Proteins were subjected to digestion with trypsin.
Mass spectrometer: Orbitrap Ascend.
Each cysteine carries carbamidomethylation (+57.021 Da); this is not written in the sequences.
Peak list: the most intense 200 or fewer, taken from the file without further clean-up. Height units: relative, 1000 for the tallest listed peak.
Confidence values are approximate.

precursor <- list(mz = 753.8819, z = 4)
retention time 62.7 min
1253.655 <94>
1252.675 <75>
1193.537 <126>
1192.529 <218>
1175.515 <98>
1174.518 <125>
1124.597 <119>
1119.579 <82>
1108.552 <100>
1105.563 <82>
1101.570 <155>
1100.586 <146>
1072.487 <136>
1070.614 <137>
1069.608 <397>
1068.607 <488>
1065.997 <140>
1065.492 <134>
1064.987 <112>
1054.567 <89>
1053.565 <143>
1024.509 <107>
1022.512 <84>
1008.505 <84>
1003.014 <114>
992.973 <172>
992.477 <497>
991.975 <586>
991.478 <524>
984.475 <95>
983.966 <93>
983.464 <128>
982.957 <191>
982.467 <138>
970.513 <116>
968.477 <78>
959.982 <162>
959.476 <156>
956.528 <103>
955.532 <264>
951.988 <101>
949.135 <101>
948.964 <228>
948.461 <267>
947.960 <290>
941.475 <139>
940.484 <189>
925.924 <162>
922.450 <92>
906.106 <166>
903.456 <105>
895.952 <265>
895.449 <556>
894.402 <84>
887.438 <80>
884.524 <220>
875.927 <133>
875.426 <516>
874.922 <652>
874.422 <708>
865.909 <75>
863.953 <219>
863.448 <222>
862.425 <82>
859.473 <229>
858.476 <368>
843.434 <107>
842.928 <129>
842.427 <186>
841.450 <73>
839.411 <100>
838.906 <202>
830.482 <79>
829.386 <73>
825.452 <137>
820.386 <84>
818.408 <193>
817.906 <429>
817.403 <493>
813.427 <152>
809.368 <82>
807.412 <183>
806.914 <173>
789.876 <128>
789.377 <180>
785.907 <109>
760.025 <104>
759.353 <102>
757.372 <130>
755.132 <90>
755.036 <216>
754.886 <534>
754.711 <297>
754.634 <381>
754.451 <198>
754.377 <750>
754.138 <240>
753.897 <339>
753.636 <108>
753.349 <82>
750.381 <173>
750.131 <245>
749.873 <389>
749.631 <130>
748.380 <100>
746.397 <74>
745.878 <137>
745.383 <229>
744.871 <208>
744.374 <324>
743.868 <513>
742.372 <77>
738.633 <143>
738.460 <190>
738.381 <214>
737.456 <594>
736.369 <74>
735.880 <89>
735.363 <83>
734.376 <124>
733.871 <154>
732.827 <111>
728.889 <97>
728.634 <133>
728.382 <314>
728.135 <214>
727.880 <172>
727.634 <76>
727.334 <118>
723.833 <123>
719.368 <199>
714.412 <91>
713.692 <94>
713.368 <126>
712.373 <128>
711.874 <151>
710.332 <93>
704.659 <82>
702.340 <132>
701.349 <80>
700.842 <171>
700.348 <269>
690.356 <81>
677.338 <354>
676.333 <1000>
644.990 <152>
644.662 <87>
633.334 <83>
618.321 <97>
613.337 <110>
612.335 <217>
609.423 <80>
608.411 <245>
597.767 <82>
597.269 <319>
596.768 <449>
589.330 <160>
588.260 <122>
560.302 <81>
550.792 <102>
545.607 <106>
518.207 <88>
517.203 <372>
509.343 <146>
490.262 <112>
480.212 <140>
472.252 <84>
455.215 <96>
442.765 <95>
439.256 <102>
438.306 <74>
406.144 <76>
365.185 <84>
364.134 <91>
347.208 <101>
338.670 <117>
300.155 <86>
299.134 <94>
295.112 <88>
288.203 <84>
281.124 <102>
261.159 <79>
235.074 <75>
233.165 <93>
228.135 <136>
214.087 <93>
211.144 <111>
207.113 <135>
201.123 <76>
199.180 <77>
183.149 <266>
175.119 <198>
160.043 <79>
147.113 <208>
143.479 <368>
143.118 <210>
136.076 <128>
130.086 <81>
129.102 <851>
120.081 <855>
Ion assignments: 147.11 = y1 +K, 490.26 = y5, 589.33 = y6 +V, 825.45 = y8 +HV, 940.48 = y9 +D, 1053.57 = y10 +I, 1124.60 = y11 +A, 1252.68 = y12 +Q, 700.35 = y13^2 +M(+15.99), 743.87 = y14^2 +S, 817.40 = y15^2 +F, 874.42 = y16^2 +N, 947.96 = y17^2 +F, 991.48 = y18^2 +S, 1064.99 = y19^2 +M(+15.99), 710.33 = y19^3, 759.35 = y20^3 +F, 509.34 = b5, 608.41 = b6 +V, 737.46 = b7 +E, 884.52 = b8 +F, 442.77 = b8^2, 633.33 = b11^2 +M(+15.99)SF, 690.36 = b12^2 +N, 129.10 = y1-H2O, 130.09 = y1-NH3, 201.12 = y2-NH3, 472.25 = y5-H2O, 618.32 = y12-NH3^2, 711.87 = y14-CH4SO^2, 735.36 = y14-NH3^2, 842.43 = y16-CH4SO^2, 865.91 = y16-NH3^2, 959.48 = y18-CH4SO^2, 982.47 = y18-H2O^2, 982.96 = y18-NH3^2, 1100.59 = b10-H2O, 1101.57 = b10-NH3, 550.79 = b10-H2O^2, 143.12 = a2, 300.16 = int(AID), 438.31 = int(KPIV), 439.26 = int(PIVE), 120.08 = imm. F, 712.37 = y14-CH4SO^2 13C, 738.46 = b7 13C, 744.37 = y14^2 13C, 744.87 = y14^2 13C2, 817.91 = y15^2 13C, 818.41 = y15^2 13C2, 842.93 = y16-CH4SO^2 13C, 843.43 = y16-CH4SO^2 13C2, 874.92 = y16^2 13C, 875.43 = y16^2 13C2, 875.93 = y16^2 13C3, 948.46 = y17^2 13C, 948.96 = y17^2 13C2, 959.98 = y18-CH4SO^2 13C, 983.46 = y18-NH3^2 13C, 983.97 = y18-NH3^2 13C2, 984.48 = y18-NH3^2 13C3, 991.98 = y18^2 13C, 992.48 = y18^2 13C2, 992.97 = y18^2 13C3, 1054.57 = y10 13C, 1065.49 = y19^2 13C, 1066.00 = y19^2 13C2
Possible identities:
1. GLKPIVEFM(+15.99)SFNFSM(+15.99)QAIDHVVNSAAK - 0.99
Modified residues: oxidation on M9 and oxidation on M15
Calculated monoisotopic mass: 3011.4885 Da
Backbone bonds with an ion: 18 of 26
Neutral mass: 3011.498 Da
Order not fixed by the main ion series: G1-I5, H20-V21, N23-A26